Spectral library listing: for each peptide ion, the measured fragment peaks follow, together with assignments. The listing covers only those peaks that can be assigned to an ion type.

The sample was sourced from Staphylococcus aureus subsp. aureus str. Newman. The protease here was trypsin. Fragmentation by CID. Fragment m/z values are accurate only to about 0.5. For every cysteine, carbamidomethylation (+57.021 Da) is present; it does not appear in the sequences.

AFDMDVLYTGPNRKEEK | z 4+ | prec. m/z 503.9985
191.1 41 a2
219.1 46 b2
276.2 54 y2
479.4 69 y8^2
529.9 223 y9^2
580.1 34 b5
593.1 127 y15-18^3
599.2 999 y15^3
611.5 525 y10^2
648.1 96 y16^3
668.0 184 y11^2
679.3 85 b6
680.4 34 b6 13C
775.2 125 y13^2
792.3 43 b7
Est. probability: 0.99